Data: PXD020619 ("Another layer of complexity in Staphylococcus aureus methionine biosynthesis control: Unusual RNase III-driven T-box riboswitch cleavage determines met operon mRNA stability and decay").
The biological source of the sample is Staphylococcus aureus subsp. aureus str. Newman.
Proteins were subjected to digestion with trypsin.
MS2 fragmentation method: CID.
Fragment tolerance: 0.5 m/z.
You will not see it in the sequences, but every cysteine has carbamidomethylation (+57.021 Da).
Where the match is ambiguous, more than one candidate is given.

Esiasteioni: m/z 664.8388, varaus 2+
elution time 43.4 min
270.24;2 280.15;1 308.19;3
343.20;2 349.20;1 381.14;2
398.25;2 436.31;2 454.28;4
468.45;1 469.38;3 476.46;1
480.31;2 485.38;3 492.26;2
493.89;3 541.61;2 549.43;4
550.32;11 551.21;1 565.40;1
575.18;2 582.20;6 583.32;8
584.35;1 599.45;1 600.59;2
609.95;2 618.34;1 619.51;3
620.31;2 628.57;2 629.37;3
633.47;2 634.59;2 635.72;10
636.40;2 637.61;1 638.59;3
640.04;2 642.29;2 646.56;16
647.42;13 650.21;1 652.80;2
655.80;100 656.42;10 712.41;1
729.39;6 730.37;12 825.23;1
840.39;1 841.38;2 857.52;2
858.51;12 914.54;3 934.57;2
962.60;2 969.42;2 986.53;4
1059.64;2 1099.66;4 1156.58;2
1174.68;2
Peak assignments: 398.25 [y3 +QDK(+8.01)], 469.38 [y4 +A], 583.32 [y5 +N], 730.37 [y6 +F], 858.51 [y7 +Q], 986.53 [y8 +Q], 493.89 [y8(2+)], 1099.66 [y9 +L], 550.32 [y9(2+)], 343.20 [b3 +QTL], 841.38 [y7-NH3], 969.42 [y8-NH3], 454.28 [b4-NH3], 729.39 [b6-NH3], 914.54 [b8-NH3], 655.80 [p-H2O(2+)], 584.35 [y5+i]
Plausible peptides:
- QTLQQFNAQDK(+8.01) - confident, 99%
Mass error: +1.4 ppm
Explained intensity: 58%
From protein: Ribosomal RNA small subunit methyltransferase E (NWMN_1480, A0A0H3K8T5)
Organism: Staphylococcus aureus
Residues the ladder does not order: Q1-T2, Q9-K11